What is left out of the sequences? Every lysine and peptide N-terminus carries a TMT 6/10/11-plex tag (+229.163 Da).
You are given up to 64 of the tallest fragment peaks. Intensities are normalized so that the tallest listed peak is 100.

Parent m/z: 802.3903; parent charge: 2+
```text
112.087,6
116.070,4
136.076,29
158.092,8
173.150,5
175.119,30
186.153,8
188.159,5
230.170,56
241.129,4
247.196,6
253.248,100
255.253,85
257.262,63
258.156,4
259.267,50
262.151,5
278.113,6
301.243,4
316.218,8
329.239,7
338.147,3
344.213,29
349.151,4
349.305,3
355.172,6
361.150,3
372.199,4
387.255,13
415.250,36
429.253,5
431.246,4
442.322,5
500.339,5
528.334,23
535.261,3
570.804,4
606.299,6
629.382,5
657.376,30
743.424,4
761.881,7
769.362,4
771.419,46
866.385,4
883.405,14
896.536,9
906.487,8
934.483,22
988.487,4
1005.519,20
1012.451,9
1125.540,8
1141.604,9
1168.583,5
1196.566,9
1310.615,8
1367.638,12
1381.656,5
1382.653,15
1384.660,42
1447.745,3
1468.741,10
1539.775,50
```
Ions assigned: 230.170 (cleaved tag), 771.419 (b5+), 415.250 (b2+), 657.376 (b4+), 175.119 (y1+), 344.213 (b1+), 136.076 (Y immonium), 528.334 (b3+), 934.483 (b6+), 1005.519 (b7+), 883.405 (y7-CH4SO+), 387.255 (a2+), 1012.451 (y8-CH4SO+), 1196.566 (y10-CH4SO+), 906.487 (a6+), 158.092 (y1-NH3+), 316.218 (a1+), 112.087 (R-NH3 immonium), 606.299 (y5-CH4SO+), 1168.583 (b8+), 629.382 (a4+), 500.339 (a3+), 258.156 (y2-CH4SO+), 769.362 (y6-CH4SO+), 988.487 (b7-NH3+), 372.199 (y3-CH4SO+), 743.424 (a5+), 349.151 (int NYA), 535.261 (y4-CH4SO+)
Call: NALENYAYNM[+15.9949]R
Estimated confidence: almost certain
Error: -0.2 ppm
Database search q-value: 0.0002

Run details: In terms of species, the sample is from Lathyrus oleraceus subsp. oleraceus. Conditions of this sample: material: seed protein isolate. Protein digestion was performed with trypsin. Instrument = Q Exactive.